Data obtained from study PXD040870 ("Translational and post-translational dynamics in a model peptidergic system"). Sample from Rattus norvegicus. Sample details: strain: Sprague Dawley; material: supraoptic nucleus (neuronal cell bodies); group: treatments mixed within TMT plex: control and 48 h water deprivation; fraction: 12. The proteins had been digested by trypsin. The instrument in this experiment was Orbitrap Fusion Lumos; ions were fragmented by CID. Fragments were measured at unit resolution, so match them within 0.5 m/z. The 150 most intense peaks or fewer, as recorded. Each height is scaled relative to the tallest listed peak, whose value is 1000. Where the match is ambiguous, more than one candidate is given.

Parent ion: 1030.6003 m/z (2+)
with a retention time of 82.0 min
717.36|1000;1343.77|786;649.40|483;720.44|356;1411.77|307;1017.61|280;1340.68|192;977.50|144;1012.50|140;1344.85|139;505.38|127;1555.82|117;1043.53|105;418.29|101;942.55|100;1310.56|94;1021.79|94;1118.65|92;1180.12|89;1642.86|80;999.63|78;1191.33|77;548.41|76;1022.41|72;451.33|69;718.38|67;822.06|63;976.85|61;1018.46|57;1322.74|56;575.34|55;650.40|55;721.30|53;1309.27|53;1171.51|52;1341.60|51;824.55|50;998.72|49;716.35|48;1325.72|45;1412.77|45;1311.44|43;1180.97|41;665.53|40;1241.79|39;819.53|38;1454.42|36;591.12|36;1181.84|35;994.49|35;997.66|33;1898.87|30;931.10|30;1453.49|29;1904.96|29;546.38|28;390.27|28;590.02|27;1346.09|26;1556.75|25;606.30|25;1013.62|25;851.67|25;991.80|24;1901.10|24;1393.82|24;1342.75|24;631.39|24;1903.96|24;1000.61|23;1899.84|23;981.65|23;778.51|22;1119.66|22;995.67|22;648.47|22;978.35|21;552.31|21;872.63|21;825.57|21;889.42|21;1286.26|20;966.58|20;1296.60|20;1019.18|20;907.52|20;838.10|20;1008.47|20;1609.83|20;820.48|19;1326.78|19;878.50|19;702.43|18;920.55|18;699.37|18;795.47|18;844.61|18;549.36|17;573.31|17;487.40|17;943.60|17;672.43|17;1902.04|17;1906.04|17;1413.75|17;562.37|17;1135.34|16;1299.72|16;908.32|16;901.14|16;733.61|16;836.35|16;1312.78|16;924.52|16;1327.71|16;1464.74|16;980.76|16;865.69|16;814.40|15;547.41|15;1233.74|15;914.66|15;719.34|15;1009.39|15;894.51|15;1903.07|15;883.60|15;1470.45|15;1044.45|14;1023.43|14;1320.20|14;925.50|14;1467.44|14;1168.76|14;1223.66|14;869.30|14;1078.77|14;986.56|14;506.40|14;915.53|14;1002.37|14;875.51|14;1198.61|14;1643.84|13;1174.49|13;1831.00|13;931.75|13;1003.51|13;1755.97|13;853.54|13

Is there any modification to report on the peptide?
Modified: yes (a TMTpro tag on the N-terminus and a TMTpro tag on K14).

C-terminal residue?
The residue is lysine (K).

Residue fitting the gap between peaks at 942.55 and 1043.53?
The observed gap, 100.98, agrees with the residue mass of threonine (T), 101.05.

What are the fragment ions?
ion	m/z
b4	717.36
y10	1343.77
y3	649.40
y4	720.44
b11	1411.77
y7	1017.61
b10	1340.68
y10 isotope	1344.85
b2	505.38
y12	1555.82
b7	1043.53
b1	418.29
b6	942.55
precursor-18^2+	1021.79
y8	1118.65
y13	1642.86
y7-18	999.63
y1	451.33
b4 isotope	718.38
y13^2+	822.06
y7 isotope	1018.46
b10-18	1322.74
y3 isotope	650.40
y4 isotope	721.30
b10 isotope	1341.60
y10-18	1325.72
b11 isotope	1412.77
b9	1241.79
y5	819.53
a1	390.27
y12 isotope	1556.75
b11-18	1393.82
y3-18	631.39
y12^2+	778.51
y8 isotope	1119.66
y2	552.31
y5 isotope	820.48
b6 isotope	943.60
b7 isotope	1044.45
b2 isotope	506.40
y13 isotope	1643.84

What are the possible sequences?
(tmtpro)-LSPDPQTPTVAPTK(tmtpro)
P(correct): 99%
Could also be: none

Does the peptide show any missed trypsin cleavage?
No site was missed.

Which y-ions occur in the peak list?
y1, y2, y3, y4, y5, y7, y8, y10, y12 and y13.